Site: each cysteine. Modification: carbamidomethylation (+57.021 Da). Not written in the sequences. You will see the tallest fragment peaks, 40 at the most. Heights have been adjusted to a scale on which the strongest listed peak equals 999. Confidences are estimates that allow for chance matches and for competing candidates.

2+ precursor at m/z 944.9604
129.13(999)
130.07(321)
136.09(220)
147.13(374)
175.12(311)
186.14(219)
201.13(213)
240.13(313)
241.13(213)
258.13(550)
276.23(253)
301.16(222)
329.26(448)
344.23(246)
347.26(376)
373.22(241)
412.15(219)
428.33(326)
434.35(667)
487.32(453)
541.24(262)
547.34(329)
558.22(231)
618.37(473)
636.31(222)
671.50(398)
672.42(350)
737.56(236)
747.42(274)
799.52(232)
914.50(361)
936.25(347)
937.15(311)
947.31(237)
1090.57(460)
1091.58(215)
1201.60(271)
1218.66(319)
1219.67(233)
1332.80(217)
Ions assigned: y1-18 129.13; y1 147.13; b2-18 240.13; b2 258.13; y2 276.23; y3-18 329.26; a3 344.23; y3 347.26; y4 434.35; b4 487.32; b5-17 541.24; y5 547.34; b5 558.22; y6 618.37; b11^2+ 636.31; b6 671.50; y7 747.42; b7 799.52; b8 914.50; precursor-18^2+ 936.25; y10 1090.57; y10 isotope 1091.58; y11-17 1201.60; y11 1218.66; y11 isotope 1219.67
Best match: KENDALQDEVEALSAEK, 99%
Modified residues: none
Mass error: +0.0 ppm
Share of listed intensity explained: 71%
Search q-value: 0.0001
Residues whose order the peaks leave open: K1-E2, N3-D4, E9-V10

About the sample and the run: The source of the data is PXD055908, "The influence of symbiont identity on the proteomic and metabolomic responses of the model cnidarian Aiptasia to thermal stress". Sample from Exaiptasia diaphana. Sample details: material: host tissue fraction (symbionts removed). Digested with trypsin. The peptide ions were fragmented by HCD; the mass spectrometer was Orbitrap Fusion Lumos. Expect fragment mass errors of up to 0.5 m/z.